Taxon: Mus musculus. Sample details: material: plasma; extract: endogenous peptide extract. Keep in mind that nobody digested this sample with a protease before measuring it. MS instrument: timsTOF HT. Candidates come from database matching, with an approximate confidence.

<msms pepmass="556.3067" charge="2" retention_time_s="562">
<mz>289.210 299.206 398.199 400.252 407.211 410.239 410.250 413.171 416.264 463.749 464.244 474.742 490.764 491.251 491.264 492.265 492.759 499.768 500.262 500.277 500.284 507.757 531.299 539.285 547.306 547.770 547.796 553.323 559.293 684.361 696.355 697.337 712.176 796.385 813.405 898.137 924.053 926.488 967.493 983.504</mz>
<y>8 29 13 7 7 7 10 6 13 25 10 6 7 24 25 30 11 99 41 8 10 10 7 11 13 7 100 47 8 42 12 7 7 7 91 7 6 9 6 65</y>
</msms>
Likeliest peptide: KGIEMHQRL - 0.99
Mods: none
Observed mass: 1110.599 Da
Order taken from the database: Q7-R8
Peak identities:
m/z 299.206: b3
m/z 398.199: y6-H2O(2+)
m/z 407.211: y6(2+)
m/z 410.239: b4-H2O
m/z 416.264: y3
m/z 463.749: y7(2+)
m/z 490.764: b8(2+)
m/z 492.265: y8(2+)
m/z 531.299: a5
m/z 547.306: prec-H2O(2+)
m/z 547.796: prec-NH3(2+)
m/z 553.323: y4
m/z 559.293: b5
m/z 684.361: y5
m/z 696.355: b6
m/z 796.385: y6-NH3
m/z 813.405: y6
m/z 926.488: y7
m/z 983.504: y8